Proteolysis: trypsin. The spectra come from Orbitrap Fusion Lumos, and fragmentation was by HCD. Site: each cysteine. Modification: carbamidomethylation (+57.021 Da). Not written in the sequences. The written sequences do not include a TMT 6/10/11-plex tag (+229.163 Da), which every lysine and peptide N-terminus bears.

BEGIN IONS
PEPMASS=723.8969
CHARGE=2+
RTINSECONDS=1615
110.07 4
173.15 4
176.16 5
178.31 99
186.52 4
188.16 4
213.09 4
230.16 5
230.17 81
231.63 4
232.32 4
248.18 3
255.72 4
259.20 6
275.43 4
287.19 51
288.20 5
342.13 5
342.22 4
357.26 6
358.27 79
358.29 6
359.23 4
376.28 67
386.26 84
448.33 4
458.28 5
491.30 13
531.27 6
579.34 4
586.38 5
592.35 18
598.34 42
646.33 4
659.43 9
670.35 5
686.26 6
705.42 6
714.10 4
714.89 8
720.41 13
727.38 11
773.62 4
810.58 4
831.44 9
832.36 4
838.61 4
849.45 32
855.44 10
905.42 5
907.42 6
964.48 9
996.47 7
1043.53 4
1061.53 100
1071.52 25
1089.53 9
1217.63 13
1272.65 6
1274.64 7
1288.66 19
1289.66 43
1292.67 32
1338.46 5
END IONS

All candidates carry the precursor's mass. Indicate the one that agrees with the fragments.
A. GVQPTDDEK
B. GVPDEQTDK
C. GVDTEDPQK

B.

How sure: very strong, 99%
Assigned peaks: y1 = 376.28; y2 = 491.30; y3 = 592.35; y4 = 720.41; y5 = 849.45; y6 = 964.48; y7 = 1061.53; y7^2 = 531.27; b1 = 287.19; b2 = 386.26; b4 = 598.34; b5 = 727.38; b6 = 855.44; b8 = 1071.52; y5-H2O = 831.44; y7-H2O = 1043.53; a1 = 259.20; a2 = 358.27; precursor-H2O^2 = 714.89; int(PD) = 213.09; int(PDE) = 342.13; int(PDEQTD) = 686.26; intact tag = 230.17